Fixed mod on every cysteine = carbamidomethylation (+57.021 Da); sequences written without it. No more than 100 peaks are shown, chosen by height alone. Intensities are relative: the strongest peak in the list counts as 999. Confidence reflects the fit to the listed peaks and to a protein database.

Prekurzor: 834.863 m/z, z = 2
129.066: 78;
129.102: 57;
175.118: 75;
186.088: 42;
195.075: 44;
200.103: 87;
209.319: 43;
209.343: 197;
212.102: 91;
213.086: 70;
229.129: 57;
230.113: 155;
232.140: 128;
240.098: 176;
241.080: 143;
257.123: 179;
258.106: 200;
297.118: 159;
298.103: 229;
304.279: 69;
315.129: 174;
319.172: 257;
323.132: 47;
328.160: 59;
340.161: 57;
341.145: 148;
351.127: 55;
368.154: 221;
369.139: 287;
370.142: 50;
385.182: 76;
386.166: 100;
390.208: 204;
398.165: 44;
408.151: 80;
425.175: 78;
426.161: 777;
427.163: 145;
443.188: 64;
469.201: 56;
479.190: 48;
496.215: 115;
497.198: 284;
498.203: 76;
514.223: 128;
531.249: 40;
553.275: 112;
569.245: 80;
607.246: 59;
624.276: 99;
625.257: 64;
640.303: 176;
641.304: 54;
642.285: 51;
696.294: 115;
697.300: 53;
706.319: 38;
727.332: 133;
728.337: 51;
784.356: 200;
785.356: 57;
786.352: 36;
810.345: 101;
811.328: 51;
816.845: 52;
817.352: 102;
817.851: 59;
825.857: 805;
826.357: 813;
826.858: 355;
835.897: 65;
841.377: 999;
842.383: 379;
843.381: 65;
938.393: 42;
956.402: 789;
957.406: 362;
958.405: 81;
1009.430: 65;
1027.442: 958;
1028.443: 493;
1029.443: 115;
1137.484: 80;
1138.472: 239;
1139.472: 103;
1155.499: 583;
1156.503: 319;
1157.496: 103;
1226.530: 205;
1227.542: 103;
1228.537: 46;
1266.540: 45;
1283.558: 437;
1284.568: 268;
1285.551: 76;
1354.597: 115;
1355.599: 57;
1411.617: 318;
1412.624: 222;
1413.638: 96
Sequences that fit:
1. QEGAGAQADGGSSYASGR (prob. 99%)
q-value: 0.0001
Protein match: Cyclin2 related protein (TGGT1_267580, S7UGP7)
Protein positions: 7-24
Species: Toxoplasma gondii
Neutral mass: 1667.711 Da
Order not fixed by the main ion series: Q1-E2
Marked peaks: 175.118 is y1, 232.140 is y2, 319.172 is y3, 390.208 is y4, 553.275 is y5, 640.303 is y6, 727.332 is y7, 784.356 is y8, 841.377 is y9, 956.402 is y10, 1027.442 is y11, 1155.499 is y12, 1226.530 is y13, 1283.558 is y14, 1354.597 is y15, 1411.617 is y16, 258.106 is b2, 315.129 is b3, 386.166 is b4, 443.188 is b5, 514.223 is b6, 642.285 is b7, 938.393 is y10-H2O, 1009.430 is y11-H2O, 1137.484 is y12-H2O, 1138.472 is y12-NH3, 569.245 is y12-H2O++, 1266.540 is y14-NH3, 240.098 is b2-H2O, 241.080 is b2-NH3, 297.118 is b3-H2O, 298.103 is b3-NH3, 368.154 is b4-H2O, 369.139 is b4-NH3, 425.175 is b5-H2O, 426.161 is b5-NH3, 496.215 is b6-H2O, 497.198 is b6-NH3, 624.276 is b7-H2O, 625.257 is b7-NH3, 696.294 is b8-NH3, 230.113 is a2, 825.857 is precursor-H2O++, 129.066 is int GA, 186.088 is int GAG, 200.103 is int AQ, 257.123 is int GAQ, 328.160 is int AGAQ, 370.142 is b4-NH3 13C, 427.163 is b5-NH3 13C, 498.203 is b6-NH3 13C, 641.304 is y6 13C, 697.300 is b8-NH3 13C, 728.337 is y7 13C, 785.356 is y8 13C, 826.357 is precursor-H2O++ 13C, 826.858 is precursor-H2O++ 13C2, 842.383 is y9 13C, 843.381 is y9 13C2, 957.406 is y10 13C, 958.405 is y10 13C2, 1028.443 is y11 13C, 1029.443 is y11 13C2, 1139.472 is y12-NH3 13C, 1156.503 is y12 13C, 1157.496 is y12 13C2, 1227.542 is y13 13C, 1228.537 is y13 13C2, 1284.568 is y14 13C, 1355.599 is y15 13C, 1412.624 is y16 13C, 1413.638 is y16 13C2

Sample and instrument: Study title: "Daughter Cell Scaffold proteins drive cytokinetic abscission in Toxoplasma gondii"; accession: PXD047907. The sample is from Toxoplasma gondii GT1. The study characterises Daughter Cell Scaffold proteins (DCS1, DCS2, PP2A-B2/DCS3) needed for cytokinetic abscission in Toxoplasma gondii tachyzoites. HA-tagged auxin-degradable strains and the parental Tir1 strain were used in anti-HA co-immunoprecipitations, with input and bound fractions analysed by mass spectrometry to find interacting partners. Conditions of this sample: material: tachyzoites. Proteolysis was carried out with trypsin. Acquisition was done on Q Exactive.